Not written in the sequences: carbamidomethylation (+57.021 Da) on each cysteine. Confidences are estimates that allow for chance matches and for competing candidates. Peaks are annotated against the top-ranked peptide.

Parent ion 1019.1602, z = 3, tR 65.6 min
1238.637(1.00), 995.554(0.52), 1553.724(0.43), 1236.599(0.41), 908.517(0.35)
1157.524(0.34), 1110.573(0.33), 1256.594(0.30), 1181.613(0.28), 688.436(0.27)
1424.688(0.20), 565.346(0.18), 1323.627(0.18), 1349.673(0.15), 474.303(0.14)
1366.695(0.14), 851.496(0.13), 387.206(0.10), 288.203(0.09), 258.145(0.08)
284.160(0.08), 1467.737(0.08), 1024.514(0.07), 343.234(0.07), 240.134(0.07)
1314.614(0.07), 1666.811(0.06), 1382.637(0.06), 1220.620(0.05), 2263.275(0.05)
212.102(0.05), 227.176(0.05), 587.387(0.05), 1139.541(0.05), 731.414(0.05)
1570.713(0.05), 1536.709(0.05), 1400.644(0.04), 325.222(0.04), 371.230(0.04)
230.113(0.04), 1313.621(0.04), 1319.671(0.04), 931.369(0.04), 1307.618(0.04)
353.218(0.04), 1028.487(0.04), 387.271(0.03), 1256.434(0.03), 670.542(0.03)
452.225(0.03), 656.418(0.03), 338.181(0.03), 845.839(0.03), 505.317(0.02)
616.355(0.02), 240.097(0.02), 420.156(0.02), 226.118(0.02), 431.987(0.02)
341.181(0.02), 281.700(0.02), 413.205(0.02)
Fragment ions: y2 (288.20), y3 (387.27), y4 (474.30), y5 (587.39), y6 (688.44), y7 (851.50), y8 (908.52), y9 (995.55), y10 (1110.57), y11 (1181.61), y12 (1238.64), y13 (1366.70), y14 (1467.74), b2 (227.18), b3 (387.21), b8 (1028.49), b9 (1157.52), b10 (1256.59), b11 (1313.62), b12 (1400.64), y12-H2O (1220.62), y13-NH3 (1349.67), b12-H2O (1382.64), b14-H2O (1570.71), int(TQ-H2O) (212.10), int(TQ) (230.11)
Possible identities:
* LLCLFDHEEVGSTSTQGADSGYTLSVIR, 99%
Calculated mass: 3054.4604 Da
Mass error: -0.5 ppm
Bonds covered: 20 of 27
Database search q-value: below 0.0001
Measured neutral mass: 3054.459 Da
Order not fixed by the main ion series: L4-E8, T13-S14, I27-R28

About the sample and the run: The biological source of the sample is Schistosoma mansoni. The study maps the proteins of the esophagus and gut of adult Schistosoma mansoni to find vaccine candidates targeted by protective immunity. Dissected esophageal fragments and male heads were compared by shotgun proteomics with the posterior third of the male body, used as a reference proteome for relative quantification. Experimental condition: material: esophageal fragment; time: adult, 45 days after mouse infection. Protease used: trypsin.